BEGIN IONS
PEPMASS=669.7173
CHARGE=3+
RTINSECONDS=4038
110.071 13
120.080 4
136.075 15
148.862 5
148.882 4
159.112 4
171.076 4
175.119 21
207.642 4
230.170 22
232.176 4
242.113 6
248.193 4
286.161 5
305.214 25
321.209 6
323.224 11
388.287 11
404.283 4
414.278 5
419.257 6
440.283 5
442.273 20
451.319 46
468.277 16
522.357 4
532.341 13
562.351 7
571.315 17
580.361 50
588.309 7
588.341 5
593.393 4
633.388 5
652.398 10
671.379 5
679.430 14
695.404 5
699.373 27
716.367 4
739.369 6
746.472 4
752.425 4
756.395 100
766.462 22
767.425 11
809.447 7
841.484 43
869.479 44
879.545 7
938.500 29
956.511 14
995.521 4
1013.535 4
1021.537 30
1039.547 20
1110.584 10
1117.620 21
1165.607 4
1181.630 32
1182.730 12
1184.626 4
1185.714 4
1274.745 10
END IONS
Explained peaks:
756.395  b4
580.361  y2
451.319  y1
869.479  b5
841.484  a5
938.500  b6-H2O
699.373  b3
305.214  whole tag
766.462  y4
1039.547  b7-H2O
442.273  b1
571.315  b2
956.511  b6
679.430  y3
110.071  imm H
1110.584  b8-H2O
562.351  y2-H2O
879.545  y5
739.369  b4-NH3
671.379  a3
414.278  a1
286.161  b2++
Call: [+304.2071]-HEQGLSTALSVEK[+304.2071] (very high)
Modified residues: a TMTpro tag on the N-terminus and a TMTpro tag on K13
Molecular formula: C75[13C]14H149N19[15N]4O28
Theoretical neutral mass: 2006.1293 Da
Precursor error: +0.4 ppm
Intensity explained: 59%
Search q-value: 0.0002
Observed mass: 2006.130 Da

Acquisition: The specimen is from Mus musculus. Sample details: material: chondrocytes; extract: total protein (unenriched); fraction: 02. Digestion enzyme: trypsin. Instrument: Orbitrap Fusion Lumos.